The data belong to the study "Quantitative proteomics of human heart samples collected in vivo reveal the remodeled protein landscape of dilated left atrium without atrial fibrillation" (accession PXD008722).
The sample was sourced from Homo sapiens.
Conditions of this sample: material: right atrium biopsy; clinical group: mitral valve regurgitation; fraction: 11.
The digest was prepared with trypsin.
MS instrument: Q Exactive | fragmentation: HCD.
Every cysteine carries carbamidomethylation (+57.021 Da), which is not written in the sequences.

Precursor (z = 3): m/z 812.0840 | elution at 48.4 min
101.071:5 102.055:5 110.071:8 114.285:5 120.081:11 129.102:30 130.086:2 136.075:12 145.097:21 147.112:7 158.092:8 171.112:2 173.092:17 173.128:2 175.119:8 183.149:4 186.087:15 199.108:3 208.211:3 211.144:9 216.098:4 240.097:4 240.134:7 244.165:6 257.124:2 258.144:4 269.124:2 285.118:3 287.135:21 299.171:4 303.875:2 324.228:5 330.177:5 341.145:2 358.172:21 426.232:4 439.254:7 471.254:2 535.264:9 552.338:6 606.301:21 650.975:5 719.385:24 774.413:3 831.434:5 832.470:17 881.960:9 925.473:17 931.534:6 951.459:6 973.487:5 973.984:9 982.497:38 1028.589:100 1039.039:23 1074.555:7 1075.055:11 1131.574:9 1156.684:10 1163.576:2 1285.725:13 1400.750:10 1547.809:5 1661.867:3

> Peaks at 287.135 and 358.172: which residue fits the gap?
Between the peaks lies a gap of 71.037, matching alanine (A), for which the residue mass is 71.037.

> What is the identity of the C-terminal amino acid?
R = arginine.

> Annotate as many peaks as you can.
[(175.119, "y1 +R"), (535.264, "y4 +SCL"), (606.301, "y5 +A"), (719.385, "y6 +I"), (832.470, "y7 +I"), (931.534, "y8 +V"), (1028.589, "y9 +P"), (1156.684, "y10 +K"), (1285.725, "y11 +E"), (1400.750, "y12 +D"), (1547.809, "y13 +F"), (774.413, "y13^2"), (1661.867, "y14 +N"), (831.434, "y14^2"), (881.960, "y15^2 +T"), (925.473, "y16^2 +S"), (982.497, "y17^2 +N"), (1039.039, "y18^2 +L"), (1074.555, "y19^2 +A"), (1131.574, "y20^2 +N"), (173.092, "b2 +TA"), (287.135, "b3 +N"), (358.172, "b4 +A"), (471.254, "b5 +L"), (158.092, "y1-NH3"), (973.487, "y17-H2O^2"), (973.984, "y17-NH3^2"), (269.124, "b3-H2O"), (341.145, "b4-NH3"), (145.097, "a2"), (330.177, "a4"), (186.087, "int AN"), (216.098, "int TN"), (240.134, "int EK-H2O"), (257.124, "int ANA"), (258.144, "int EK"), (299.171, "int NAL"), (102.055, "imm(E)"), (120.081, "imm(F)"), (1075.055, "y19^2 iso1")]

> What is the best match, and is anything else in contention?
TANALNSTNFDEKPVIIASCLR, confident, 99%

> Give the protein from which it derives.
ABC-type organic anion transporter ABCA8 (ABCA8, O94911), residues 1265 to 1286.

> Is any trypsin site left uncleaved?
No missed sites.

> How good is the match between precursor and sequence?
Theoretical m/z = 812.0847, thus error = -0.8 ppm.

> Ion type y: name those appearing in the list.
y1, y4, y5, y6, y7, y8, y9, y10, y11, y12, y13, y14, y15, y16, y17, y18, y19 and y20.